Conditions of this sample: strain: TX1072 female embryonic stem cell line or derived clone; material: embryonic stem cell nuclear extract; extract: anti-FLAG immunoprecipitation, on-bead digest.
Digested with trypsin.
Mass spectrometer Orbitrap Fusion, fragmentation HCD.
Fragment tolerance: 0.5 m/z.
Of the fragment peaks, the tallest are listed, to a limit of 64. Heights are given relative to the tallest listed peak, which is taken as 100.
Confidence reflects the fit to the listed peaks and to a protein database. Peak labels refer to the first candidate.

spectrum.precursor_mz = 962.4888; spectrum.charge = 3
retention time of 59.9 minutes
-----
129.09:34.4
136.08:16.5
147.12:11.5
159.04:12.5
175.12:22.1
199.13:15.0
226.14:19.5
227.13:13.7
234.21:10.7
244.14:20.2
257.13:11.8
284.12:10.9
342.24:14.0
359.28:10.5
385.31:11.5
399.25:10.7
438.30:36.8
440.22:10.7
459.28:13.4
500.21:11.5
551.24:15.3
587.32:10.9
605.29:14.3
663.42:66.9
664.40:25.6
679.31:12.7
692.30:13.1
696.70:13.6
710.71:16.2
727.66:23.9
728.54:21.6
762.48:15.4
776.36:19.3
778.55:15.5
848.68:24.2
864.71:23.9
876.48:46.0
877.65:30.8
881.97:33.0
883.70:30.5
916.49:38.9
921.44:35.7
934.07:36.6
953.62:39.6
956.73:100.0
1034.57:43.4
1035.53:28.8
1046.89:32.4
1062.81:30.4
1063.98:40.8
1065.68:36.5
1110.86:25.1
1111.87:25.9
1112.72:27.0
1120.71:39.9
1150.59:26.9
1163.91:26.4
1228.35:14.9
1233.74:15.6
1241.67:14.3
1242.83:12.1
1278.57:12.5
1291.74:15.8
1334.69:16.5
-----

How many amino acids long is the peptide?
Length: 24 residues.

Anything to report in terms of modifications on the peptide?
No, there is none to report.

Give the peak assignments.
147.12 → y1
284.12 → y2
438.30 → y4
663.42 → y6
762.48 → y7
876.48 → y8
1120.71 → y10
1233.74 → y11
1334.69 → y12
881.97 → y22^3
921.44 → b7
1034.57 → b8
1291.74 → b10
776.36 → b12^2
883.70 → b14^2
1062.81 → b17^2
129.09 → y1-H2O
956.73 → precursor-H2O^3
136.08 → imm Y
664.40 → y6 iso1
877.65 → y8 iso1
1035.53 → b8 iso1

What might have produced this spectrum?
LEERYDDLKEEMTLMLNVPKPGHK - 0.99

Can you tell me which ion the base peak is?
The peak at m/z 956.73 belongs to precursor-H2O^3, i.e. the whole peptide after loss of water.

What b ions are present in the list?
b7, b8, b10, b12, b14 and b17.

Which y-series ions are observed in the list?
y1, y2, y4, y6, y7, y8, y10, y11, y12 and y22.